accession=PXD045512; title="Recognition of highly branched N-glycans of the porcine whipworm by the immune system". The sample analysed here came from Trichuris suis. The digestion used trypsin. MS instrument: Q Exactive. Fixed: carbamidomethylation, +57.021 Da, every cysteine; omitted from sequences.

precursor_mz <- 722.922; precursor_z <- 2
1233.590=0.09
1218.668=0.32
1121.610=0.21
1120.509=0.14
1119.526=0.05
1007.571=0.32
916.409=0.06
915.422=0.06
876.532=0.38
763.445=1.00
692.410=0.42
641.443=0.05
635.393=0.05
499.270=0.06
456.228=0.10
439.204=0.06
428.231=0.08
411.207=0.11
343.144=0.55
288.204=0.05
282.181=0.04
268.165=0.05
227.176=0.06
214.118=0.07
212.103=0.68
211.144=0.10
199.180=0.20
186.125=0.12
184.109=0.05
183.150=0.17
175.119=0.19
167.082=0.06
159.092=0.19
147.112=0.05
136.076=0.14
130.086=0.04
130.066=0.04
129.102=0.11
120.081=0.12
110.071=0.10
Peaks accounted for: y1 +R at 175.119; y2 +I at 288.204; y5 +YLA at 635.393; y6 +G at 692.410; y7 +A at 763.445; y8 +I at 876.532; y9 +M at 1007.571; y10 +N at 1121.610; y11 +P at 1218.668; b2 +IL at 227.176; a2 at 199.180; LP-CO internal at 183.150; PN-CO internal at 184.109; LP internal at 211.144; PN internal at 212.103; PNM internal at 343.144; LPNM internal at 456.228; Y immonium at 136.076
Hits:
- ILPNMIAGYLAIR, probability 99%
Modifications: none
Molecular formula: C67H113N17O16S
Bond coverage: 9 of 12
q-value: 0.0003
From protein: 3-oxoacyl-[acyl-carrier-protein] synthase (M513_12641, A0A085N3R4)
Protein positions: 151-163
Protein's organism: Trichuris suis
Measured neutral mass: 1443.829 Da
Order not fixed by the main ion series: Y9-A11